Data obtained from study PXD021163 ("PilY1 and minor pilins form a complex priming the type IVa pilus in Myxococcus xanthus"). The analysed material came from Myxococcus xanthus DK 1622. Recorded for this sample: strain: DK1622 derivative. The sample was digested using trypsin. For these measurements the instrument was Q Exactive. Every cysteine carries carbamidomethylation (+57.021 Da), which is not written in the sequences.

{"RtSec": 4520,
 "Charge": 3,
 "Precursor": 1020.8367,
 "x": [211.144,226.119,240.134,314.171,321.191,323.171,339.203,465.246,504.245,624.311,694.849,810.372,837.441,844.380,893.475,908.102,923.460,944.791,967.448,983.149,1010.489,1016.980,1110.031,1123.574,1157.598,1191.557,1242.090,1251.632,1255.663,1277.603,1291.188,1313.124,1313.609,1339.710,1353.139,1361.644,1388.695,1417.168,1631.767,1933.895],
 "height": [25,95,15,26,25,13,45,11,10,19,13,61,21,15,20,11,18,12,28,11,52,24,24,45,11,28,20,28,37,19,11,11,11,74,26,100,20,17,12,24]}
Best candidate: IPQPAATYSVVGNMNEHQLSIGESTFGGR - secure
Modifications: none; Molecular formula: C132H206N38O44S; Calculated mass: 3059.4771 Da; Mass error: +3.7 ppm; Explained intensity: 77%; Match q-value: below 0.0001; Species: Myxococcus xanthus; Order not fixed by the main ion series: I1-P2, P4-A5, S9-V10, G12-M14, N15-E16, G22-E23, S24-T25, F26-R29
Peak labels:
624.311  y6
810.372  y8 +GE
923.460  y9 +I
1010.489  y10 +S
1123.574  y11 +L
1251.632  y12 +Q
1388.695  y13 +H
694.849  y13++
1631.767  y15 +NE
1933.895  y18 +GNM
967.448  y18++
1016.980  y19++ +V
1110.031  y21++ +SV
1191.557  y22++ +Y
1242.090  y23++ +T
1277.603  y24++ +A
1361.644  y26++ +PA
908.102  y26+++
211.144  b2 +IP
339.203  b3 +Q
1313.124  b25++
1353.139  y26-NH3++
1417.168  y27-NH3++
321.191  b3-H2O
226.119  int(PQ)
240.134  int(PAA)
323.171  int(PQP)
465.246  int(PQPAA)
504.245  int(PAATY)